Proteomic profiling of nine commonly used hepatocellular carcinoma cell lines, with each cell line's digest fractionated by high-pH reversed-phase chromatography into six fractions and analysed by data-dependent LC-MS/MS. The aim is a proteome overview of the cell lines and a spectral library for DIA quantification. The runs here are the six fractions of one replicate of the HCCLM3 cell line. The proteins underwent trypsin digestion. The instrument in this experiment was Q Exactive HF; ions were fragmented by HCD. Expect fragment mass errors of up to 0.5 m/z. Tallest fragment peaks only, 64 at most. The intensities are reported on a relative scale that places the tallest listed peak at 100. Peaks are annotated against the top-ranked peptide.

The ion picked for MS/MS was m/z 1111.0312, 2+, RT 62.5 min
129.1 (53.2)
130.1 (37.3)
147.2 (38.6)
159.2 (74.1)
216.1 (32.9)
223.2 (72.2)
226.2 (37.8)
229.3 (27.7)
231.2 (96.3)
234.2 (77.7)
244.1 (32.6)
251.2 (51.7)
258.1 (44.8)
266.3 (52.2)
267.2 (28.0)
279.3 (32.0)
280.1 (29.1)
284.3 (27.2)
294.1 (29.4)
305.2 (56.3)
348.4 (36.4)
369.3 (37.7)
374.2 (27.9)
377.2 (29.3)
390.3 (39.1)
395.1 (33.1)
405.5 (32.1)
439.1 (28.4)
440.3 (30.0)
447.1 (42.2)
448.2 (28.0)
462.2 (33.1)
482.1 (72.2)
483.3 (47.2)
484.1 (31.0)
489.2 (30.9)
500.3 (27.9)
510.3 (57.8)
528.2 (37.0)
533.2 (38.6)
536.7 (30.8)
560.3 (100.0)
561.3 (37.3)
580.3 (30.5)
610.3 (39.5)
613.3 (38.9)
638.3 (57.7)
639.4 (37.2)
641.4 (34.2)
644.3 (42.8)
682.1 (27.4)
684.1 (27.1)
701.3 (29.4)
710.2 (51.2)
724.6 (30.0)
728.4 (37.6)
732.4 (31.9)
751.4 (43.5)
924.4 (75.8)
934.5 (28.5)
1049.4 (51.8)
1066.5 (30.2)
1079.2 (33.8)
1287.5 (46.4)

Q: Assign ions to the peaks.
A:
147.2 y1 +K
234.2 y2 +S
305.2 y3 +A
732.4 y7
934.5 y9 +MA
266.3 b2 +KH
395.1 b3 +E
129.1 y1-H2O
377.2 b3-H2O

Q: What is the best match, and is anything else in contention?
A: KHELMQYDLEMAAQDLASK
Est. probability: 0.99
Lower-ranked matches: none